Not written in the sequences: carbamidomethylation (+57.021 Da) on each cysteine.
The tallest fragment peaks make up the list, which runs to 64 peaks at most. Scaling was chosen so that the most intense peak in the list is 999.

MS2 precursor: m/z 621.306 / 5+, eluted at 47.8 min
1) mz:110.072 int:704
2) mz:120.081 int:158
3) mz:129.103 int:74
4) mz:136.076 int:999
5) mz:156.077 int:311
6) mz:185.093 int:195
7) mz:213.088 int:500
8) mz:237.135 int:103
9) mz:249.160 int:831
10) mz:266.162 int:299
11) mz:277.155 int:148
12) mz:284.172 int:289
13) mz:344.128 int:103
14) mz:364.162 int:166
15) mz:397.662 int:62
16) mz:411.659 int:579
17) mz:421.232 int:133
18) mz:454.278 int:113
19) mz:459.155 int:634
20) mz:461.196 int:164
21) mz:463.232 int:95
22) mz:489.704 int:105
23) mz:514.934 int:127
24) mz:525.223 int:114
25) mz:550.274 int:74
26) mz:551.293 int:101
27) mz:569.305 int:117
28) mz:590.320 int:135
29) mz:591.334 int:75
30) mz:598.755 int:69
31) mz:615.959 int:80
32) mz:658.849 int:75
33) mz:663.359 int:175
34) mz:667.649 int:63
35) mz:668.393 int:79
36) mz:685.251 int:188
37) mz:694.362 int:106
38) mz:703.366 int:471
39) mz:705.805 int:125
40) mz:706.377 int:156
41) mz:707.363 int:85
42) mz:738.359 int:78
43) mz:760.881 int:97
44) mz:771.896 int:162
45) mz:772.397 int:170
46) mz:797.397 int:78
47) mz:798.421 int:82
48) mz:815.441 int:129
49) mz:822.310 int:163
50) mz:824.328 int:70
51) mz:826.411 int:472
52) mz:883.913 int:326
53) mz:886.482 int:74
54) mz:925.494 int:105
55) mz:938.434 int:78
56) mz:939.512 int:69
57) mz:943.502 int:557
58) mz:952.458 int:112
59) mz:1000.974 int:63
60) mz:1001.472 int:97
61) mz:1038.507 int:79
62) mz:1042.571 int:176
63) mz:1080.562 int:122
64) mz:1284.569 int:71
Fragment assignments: 156.077: y1 +H, 284.172: y2 +K, 421.232: y3 +H, 591.334: y5 +AV, 1080.562: y10, 590.320: y11(2+) +V, 658.849: y12(2+) +H, 771.896: y14(2+) +PE, 514.934: y14(3+), 1000.974: y18(2+), 667.649: y18(3+), 277.155: b2 +YI, 939.512: b9, 266.162: y2-H2O, 249.160: a2, 185.093: int PD-CO, 213.088: int PD, 237.135: int HV, 344.128: int PDM, 364.162: int PEH, 459.155: int PDMD, 463.232: int PEHV, 685.251: int PDMDPE, 110.072: imm. H, 120.081: imm. F, 136.076: imm. Y, 772.397: y14(2+)+i, 1001.472: y18(2+)+i
Candidates:
- YIANLGHGLYPDMDPEHVGAFVDAVHKH, probability 0.90
Theoretical neutral mass: 3101.4818 Da | Intensity explained: 56% | From protein: Uroporphyrinogen decarboxylase (UROD, P06132) | Location: 333-360

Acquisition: In terms of species, the sample is from Homo sapiens. Note that fragmentation was by HCD.